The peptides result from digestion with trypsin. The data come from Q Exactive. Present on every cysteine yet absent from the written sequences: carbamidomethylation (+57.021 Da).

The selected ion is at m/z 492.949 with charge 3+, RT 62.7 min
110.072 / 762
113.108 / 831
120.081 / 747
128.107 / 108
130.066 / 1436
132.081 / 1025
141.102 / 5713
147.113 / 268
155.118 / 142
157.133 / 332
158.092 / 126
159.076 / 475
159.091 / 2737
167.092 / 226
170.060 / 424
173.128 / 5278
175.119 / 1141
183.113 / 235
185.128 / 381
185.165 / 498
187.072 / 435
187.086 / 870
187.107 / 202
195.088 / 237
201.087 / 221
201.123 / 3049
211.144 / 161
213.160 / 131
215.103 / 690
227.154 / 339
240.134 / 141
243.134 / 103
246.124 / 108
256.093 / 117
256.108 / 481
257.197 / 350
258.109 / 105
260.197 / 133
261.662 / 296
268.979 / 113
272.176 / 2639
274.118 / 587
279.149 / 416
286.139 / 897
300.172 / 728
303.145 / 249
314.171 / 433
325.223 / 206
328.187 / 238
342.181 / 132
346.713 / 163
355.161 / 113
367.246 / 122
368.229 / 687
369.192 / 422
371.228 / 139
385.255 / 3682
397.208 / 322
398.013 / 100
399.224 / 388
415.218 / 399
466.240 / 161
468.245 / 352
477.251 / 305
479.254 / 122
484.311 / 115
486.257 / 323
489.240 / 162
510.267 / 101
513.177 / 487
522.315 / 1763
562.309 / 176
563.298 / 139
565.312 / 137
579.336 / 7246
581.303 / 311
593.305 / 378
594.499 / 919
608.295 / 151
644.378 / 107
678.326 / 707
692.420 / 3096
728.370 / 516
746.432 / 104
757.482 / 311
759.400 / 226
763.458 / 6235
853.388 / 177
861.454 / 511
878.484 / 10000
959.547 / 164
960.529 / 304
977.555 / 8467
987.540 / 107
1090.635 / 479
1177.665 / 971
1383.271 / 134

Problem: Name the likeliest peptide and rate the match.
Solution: IWSIVDAIGHPIR (prob. 99%)

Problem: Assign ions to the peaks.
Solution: y1 175.119 | y3 385.255 | y4 522.315 | y4²⁺ 261.662 | y5 579.336 | y6 692.420 | y6²⁺ 346.713 | y7 763.458 | y8 878.484 | y9 977.555 | y10 1090.635 | y11 1177.665 | b2 300.172 | y1-NH3 158.092 | y3-H2O 367.246 | y3-NH3 368.229 | y5-NH3 562.309 | y7-NH3 746.432 | y8-NH3 861.454 | y9-H2O 959.547 | y9-NH3 960.529 | b3-H2O 369.192 | a2 272.176 | internal-AI-CO 157.133 | internal-DA-CO 159.076 | internal-GH-CO 167.092 | internal-SI-CO 173.128 | internal-SI-H2O 183.113 | internal-AI 185.128 | internal-IV-CO 185.165 | internal-DA 187.072 | internal-VD-CO 187.107 | internal-GH 195.088 | internal-SI 201.123 | internal-PI 211.144 | internal-IV 213.160 | internal-VD 215.103 | internal-WS-CO 246.124 | internal-WS-H2O 256.108 | internal-WS 274.118 | internal-VDA 286.139 | internal-IVD 328.187 | internal-IVDA 399.224 | internal-SIVD 415.218 | immonium H 110.072 | immonium W 159.091